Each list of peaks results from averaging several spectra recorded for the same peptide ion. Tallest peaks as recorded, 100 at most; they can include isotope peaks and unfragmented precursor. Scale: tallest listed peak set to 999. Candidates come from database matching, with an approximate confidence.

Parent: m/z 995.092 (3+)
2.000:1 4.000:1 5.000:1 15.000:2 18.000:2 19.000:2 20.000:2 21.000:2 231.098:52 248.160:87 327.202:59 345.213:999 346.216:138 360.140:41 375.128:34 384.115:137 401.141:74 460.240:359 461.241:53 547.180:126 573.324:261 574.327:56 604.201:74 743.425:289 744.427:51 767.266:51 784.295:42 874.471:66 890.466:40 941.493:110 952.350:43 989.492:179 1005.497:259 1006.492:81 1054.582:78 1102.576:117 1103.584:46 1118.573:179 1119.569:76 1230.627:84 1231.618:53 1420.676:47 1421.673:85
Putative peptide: GGDGNYGYNAATEEYGN[Deamidated]MIDM[Oxidation]GILDPTK (0.35) / GGDGNYGYN[Deamidated]AATEEYGNMIDM[Oxidation]GILDPTK (0.30) / GGDGNYGYN[Deamidated]AATEEYGNM[Oxidation]IDMGILDPTK (0.20)
Same sequence; the site is what is uncertain.
Fragment annotation for the leading candidate: {"231.098": "int TE", "248.160": "y2", "327.202": "y3-H2O", "345.213": "y3", "346.216": "y3 13C", "360.140": "int TEE", "384.115": "b5-NH3", "401.141": "b5", "460.240": "y4", "461.241": "y4 13C", "547.180": "b6-NH3", "573.324": "y5", "574.327": "y5 13C", "604.201": "b7-NH3", "743.425": "y7", "744.427": "y7 13C", "767.266": "b8-NH3", "784.295": "b8", "890.466": "y8", "941.493": "y9-CH4SO", "952.350": "b10-NH3", "1005.497": "y9", "1006.492": "y9 13C", "1054.582": "y10-CH4SO", "1118.573": "y10", "1119.569": "y10 13C", "1421.673": "y13"}

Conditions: Sample origin: Escherichia coli. Ions fragmented via HCD.